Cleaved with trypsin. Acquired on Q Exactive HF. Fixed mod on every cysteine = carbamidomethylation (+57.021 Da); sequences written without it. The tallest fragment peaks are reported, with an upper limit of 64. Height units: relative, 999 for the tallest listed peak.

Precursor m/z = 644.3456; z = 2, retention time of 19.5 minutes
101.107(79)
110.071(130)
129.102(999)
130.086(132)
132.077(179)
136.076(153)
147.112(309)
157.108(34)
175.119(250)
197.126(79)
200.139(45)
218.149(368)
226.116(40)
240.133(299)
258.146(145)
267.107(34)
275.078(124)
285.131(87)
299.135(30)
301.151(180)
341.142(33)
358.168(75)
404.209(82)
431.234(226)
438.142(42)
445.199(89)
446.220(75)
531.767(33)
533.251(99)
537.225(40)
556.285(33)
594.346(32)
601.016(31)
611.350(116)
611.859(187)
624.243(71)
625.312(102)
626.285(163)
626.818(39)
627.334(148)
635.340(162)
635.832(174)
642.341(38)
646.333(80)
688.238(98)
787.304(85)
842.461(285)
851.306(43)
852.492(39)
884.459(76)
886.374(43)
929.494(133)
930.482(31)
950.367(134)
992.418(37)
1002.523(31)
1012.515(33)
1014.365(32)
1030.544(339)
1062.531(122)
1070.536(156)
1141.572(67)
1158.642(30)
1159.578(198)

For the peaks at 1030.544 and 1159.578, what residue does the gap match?
The gap comes to 129.034. The residue that fits is glutamate (E), residue mass 129.043.

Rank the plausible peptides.
KETSPVIEADAK
Est. probability: 99%
Could also be: none close

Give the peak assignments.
{"a1": 101.107, "y1-H2O": 129.102, "y1-NH3": 130.086, "y1": 147.112, "internal-PV": 197.126, "y2-H2O": 200.139, "y2": 218.149, "b2-H2O": 240.133, "b2": 258.146, "y4": 404.209, "b4": 446.220, "y5": 533.251, "b6-NH3": 625.312, "parent-H2O^2": 635.340, "parent-NH3^2": 635.832, "b6": 642.341, "y6": 646.333, "y8": 842.461, "b8": 884.459, "y9": 929.494, "y10-H2O": 1012.515, "y10": 1030.544, "b10": 1070.536, "b11": 1141.572, "y11": 1159.578}
Looks chimeric with: NCYYSCM(ox)M(ox)K (2+, m/z 644.73): b2 275.078, b3 438.142, b5 688.238, y6 851.306, y7 1014.365